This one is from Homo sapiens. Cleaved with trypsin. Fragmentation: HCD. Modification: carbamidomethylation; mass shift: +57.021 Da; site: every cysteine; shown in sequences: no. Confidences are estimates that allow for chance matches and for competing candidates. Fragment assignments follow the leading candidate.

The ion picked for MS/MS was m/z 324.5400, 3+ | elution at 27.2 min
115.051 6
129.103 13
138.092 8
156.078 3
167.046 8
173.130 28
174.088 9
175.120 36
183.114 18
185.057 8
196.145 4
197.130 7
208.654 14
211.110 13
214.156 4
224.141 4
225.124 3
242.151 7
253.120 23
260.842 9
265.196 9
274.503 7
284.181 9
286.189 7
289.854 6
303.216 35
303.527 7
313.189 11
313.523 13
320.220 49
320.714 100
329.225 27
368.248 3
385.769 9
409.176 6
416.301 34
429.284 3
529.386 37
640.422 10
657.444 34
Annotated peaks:
175.120 → y1+ +R
303.216 → y2+ +K
416.301 → y3+ +L
208.654 → y3++
529.386 → y4+ +L
265.196 → y4++
657.444 → y5+ +Q
329.225 → y5++
385.769 → y6++ +I
429.284 → y7++ +S
286.189 → y2-NH3+
640.422 → y5-NH3+
320.714 → y5-NH3++
185.057 → b2-NH3+
174.088 → a2+
214.156 → internal IQ-CO
242.151 → internal IQ
Likeliest peptide: NSIQLLKR, near certain
Chemical formula: C42H78N14O12
Precursor mass error: +6.0 ppm
Intensity explained: 60%
From protein: Tyrosine-protein kinase FRK (FRK, P42685)
Residues: 232-239
Organism: Homo sapiens
Order not fixed by the main ion series: none